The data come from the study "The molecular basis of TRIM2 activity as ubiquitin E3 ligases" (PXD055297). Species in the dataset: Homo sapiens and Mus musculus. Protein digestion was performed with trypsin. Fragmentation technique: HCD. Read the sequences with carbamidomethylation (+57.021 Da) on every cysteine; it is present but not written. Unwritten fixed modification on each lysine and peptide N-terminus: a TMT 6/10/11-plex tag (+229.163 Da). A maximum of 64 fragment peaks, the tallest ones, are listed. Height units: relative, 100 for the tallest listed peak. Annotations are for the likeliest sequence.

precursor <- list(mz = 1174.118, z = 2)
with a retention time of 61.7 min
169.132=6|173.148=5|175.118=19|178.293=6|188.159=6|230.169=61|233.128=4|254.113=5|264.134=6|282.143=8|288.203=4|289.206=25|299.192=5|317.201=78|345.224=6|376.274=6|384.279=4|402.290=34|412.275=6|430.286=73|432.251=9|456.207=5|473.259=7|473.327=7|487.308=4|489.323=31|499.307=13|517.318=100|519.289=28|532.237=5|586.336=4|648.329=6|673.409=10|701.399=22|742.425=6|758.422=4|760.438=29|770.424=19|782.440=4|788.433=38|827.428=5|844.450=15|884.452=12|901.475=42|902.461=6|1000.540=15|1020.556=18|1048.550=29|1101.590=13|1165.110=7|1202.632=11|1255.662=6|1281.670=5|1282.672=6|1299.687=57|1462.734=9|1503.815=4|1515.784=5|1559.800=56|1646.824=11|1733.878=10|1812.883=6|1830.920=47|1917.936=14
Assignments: [(175.118, "y1 +R"), (288.203, "y2 +L"), (345.224, "y3 +G"), (432.251, "y4 +S"), (519.289, "y5 +S"), (648.329, "y6 +E"), (844.450, "y8 +PV"), (901.475, "y9 +G"), (1000.540, "y10 +V"), (1101.590, "y11 +T"), (1202.632, "y12 +T"), (1299.687, "y13 +P"), (1462.734, "y14 +Y"), (1559.800, "y15 +P"), (1646.824, "y16 +S"), (1733.878, "y17 +S"), (1830.920, "y18 +P"), (1917.936, "y19 +S"), (317.201, "b1 +S"), (430.286, "b2 +L"), (517.318, "b3 +S"), (701.399, "b5 +PS"), (788.433, "b6 +S"), (1048.550, "b8 +PY"), (827.428, "y8-NH3"), (884.452, "y9-NH3"), (1281.670, "y13-H2O"), (1282.672, "y13-NH3"), (1812.883, "y18-H2O"), (412.275, "b2-H2O"), (499.307, "b3-H2O"), (770.424, "b6-H2O"), (289.206, "a1"), (402.290, "a2"), (489.323, "a3"), (673.409, "a5"), (760.438, "a6"), (1020.556, "a8"), (1165.110, "precursor-H2O(2+)"), (532.237, "int PSSPY"), (230.169, "intact tag")]
Peptide candidates:
#1 SLSPSSPYPTTVGPVESSGLR (99%)
PTMs: only the fixed ones
Chemical formula: C100[13C]4H168N25[15N]O35
Theoretical neutral mass: 2346.2270 Da
Share of listed intensity explained: 89%
Bond coverage: 19 of 20
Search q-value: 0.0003
From protein: Transmembrane protein 209 (Tmem209, Q8BRG8)
Precursor neutral mass: 2346.221 Da
Cleavage: one end was not made by the enzyme